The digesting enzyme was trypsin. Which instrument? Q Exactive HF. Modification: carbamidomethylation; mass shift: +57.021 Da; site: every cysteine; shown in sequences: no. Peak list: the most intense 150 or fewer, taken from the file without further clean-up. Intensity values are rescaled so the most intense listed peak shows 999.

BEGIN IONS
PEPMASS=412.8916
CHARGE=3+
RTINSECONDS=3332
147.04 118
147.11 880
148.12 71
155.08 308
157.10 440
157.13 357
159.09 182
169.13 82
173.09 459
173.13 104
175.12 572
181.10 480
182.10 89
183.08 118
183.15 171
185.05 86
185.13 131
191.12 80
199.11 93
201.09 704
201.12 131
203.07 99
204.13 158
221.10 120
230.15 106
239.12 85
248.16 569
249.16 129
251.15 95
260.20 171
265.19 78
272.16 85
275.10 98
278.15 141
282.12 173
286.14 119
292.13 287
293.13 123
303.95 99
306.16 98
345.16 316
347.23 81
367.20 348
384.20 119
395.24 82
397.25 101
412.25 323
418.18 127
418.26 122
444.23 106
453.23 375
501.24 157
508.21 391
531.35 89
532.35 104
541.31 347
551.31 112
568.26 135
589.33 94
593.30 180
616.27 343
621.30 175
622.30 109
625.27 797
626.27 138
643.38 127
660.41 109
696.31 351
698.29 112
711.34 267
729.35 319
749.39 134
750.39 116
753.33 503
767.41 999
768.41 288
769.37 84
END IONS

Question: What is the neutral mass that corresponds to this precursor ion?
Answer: The calculation (m/z − 1.00728) × 3 returns 1235.653 Da.

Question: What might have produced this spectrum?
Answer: GVEAIPEGSHIK (prob. 0.99)

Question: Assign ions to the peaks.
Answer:
mz,ion
147.11,y1+ +K
260.20,y2+ +I
397.25,y3+ +H
541.31,y5+ +GS
767.41,y7+ +PE
384.20,y7++
157.10,b2+ +GV
286.14,b3+ +E
749.39,y7-H2O+
282.12,internal GSH
508.21,internal PEGSH
621.30,internal PEGSHI
148.12,y1+ M+1
622.30,internal PEGSHI M+1
750.39,y7-H2O+ M+1
768.41,y7+ M+1

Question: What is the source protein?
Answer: Mesoderm induction early response protein 1 (MIER1, Q8N108), residues 240 to 251.